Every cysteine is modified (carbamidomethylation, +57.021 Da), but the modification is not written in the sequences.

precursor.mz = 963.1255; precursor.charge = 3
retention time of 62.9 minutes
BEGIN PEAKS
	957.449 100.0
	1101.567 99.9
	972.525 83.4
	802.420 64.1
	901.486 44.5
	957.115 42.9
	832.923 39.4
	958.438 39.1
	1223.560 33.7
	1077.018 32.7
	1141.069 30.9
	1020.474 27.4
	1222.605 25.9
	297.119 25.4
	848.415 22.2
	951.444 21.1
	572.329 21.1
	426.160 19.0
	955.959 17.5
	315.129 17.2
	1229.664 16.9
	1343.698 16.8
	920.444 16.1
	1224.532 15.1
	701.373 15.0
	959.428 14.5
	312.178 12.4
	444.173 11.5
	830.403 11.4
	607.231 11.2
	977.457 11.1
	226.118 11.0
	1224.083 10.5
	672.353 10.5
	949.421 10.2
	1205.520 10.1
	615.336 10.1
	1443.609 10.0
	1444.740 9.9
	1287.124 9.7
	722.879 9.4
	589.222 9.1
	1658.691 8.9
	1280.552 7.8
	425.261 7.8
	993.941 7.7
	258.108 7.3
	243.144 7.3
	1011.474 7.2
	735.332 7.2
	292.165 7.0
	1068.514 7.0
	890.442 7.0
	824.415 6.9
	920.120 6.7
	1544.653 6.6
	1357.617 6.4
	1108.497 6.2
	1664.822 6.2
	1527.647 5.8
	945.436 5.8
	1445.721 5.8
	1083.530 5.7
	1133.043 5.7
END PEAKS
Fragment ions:
y2 +HR: 312.178
y3 +L: 425.261
y4 +F: 572.329
y5 +E: 701.373
y6 +T: 802.420
y7 +V: 901.486
y8 +A: 972.525
y9 +E: 1101.567
y10 +K: 1229.664
y10^2: 615.336
y11 +N: 1343.698
y11^2: 672.353
y12 +T: 1444.740
y12^2: 722.879
y14 +GY: 1664.822
y14^2: 832.923
y15^2 +D: 890.442
y16^2 +M: 955.959
y17^2 +E: 1020.474
y18^2 +I: 1077.018
y19^2 +K: 1141.069
y20^2 +Y: 1222.605
y21^2 +E: 1287.124
b3 +EGQ: 315.129
b4 +E: 444.173
b5 +Y: 607.231
b6 +K: 735.332
b7 +I: 848.415
b8 +E: 977.457
b9 +M: 1108.497
b11 +DG: 1280.552
b12 +Y: 1443.609
b13 +T: 1544.653
b14 +N: 1658.691
b17^2 +KEA: 993.941
y14-NH3^2: 824.415
y17-H2O^2: 1011.474
y18-NH3^2: 1068.514
b3-H2O: 297.119
b4-H2O: 426.160
b5-H2O: 589.222
b7-H2O: 830.403
b10-H2O: 1205.520
b13-NH3: 1527.647
b16-H2O^2: 949.421
precursor-H2O^3: 957.115
precursor-NH3^3: 957.449
int NK: 243.144
int QE: 258.108
int YK: 292.165
Matches:
#1 EGQEYKIEMDGYTNKEAVTEFLHR | 0.99
Formula: C126H191N33O43S
Calculated monoisotopic mass: 2886.3494 Da
Matched intensity: 84%
From protein: Uncharacterized protein (100118565, A0A7M6UW47)
Protein positions: 61-84
Taxon: Nasonia vitripennis
Neutral mass: 2886.355 Da
Stretches of unproven order: E1-Q3, H23-R24

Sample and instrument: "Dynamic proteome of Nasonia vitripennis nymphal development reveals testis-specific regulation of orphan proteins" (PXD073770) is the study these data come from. The sample originates from Nasonia vitripennis. Digestion of the proteins employed trypsin. Instrument for these spectra: Q Exactive HF.